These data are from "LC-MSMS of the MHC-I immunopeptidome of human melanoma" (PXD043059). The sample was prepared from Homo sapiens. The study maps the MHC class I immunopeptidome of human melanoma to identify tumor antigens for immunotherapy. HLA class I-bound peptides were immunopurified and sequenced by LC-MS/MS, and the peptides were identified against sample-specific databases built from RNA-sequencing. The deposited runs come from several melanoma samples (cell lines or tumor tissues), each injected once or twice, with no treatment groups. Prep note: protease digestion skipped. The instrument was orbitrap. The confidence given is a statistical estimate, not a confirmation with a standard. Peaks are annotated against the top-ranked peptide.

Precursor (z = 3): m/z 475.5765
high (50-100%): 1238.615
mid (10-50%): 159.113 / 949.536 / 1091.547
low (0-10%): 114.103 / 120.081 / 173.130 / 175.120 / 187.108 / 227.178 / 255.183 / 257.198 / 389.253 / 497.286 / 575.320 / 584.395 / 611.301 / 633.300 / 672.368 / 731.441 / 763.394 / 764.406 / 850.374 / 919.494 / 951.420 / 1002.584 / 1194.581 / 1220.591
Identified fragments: y1+ +R at 175.12, y3+ +TI at 389.25, y5+ +GE at 575.32, y7+ +ST at 763.39, y8+ +R at 919.49, y10+ +GD at 1091.55, y11+ +F at 1238.62, b2+ +SV at 187.11, y11-H2O+ at 1220.59, y11-NH3++ at 611.30, a2+ at 159.11, imm. F at 120.08
Putative IDs: {"SVFGDRSTGETIR": "99%"}
Modified residues: none | Elemental formula: C59H97N19O22 | Theoretical neutral mass: 1423.7056 Da | Precursor mass error: +1.5 ppm | Intensity explained: 73% | Cleavages seen: 7 of 12 | Neutral mass: 1423.708 Da | Order taken from the database: S1-V2, G4-D5, S7-T8, G9-E10, T11-I12